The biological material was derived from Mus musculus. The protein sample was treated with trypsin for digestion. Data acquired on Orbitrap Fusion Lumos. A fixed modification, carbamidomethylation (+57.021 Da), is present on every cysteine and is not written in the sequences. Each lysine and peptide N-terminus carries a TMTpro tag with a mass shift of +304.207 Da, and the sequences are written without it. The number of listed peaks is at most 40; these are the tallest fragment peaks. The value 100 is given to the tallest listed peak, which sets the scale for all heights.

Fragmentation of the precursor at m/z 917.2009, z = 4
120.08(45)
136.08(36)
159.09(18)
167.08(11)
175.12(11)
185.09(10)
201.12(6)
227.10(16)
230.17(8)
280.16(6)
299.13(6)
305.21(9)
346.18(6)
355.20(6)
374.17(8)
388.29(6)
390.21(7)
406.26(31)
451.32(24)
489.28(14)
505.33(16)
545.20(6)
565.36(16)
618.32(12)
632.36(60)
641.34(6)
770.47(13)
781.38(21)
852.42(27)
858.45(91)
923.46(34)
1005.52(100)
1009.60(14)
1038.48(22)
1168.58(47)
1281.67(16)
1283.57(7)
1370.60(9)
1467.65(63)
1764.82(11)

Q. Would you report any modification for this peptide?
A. No, there is none to report.

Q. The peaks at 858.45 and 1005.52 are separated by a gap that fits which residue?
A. The peaks are 147.07 apart, matching phenylalanine (F) with residue mass 147.07.

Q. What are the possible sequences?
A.
1. TPEPEFYLISSFWPSLPSNMDAAYEVTNR	99%

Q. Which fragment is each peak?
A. 120.08: Imm-F; 136.08: Imm-Y; 159.09: Imm-W; 167.08: internal PS-H2O; 175.12: y1; 185.09: internal PS; 201.12: internal IS; 227.10: internal PE; 299.13: internal PSN; 305.21: tag ion; 374.17: internal PEF; 390.21: y3; 406.26: b1; 489.28: y4; 545.20: internal PSNMD; 618.32: y5; 632.36: b3; 781.38: y6; 852.42: y7; 858.45: b5; 923.46: y8; 1005.52: b6; 1038.48: y9; 1168.58: b7; 1281.67: b8; 1283.57: y11; 1370.60: y12; 1467.65: y13; 1764.82: y16

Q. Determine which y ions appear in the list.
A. y1, y3, y4, y5, y6, y7, y8, y9, y11, y12, y13 and y16.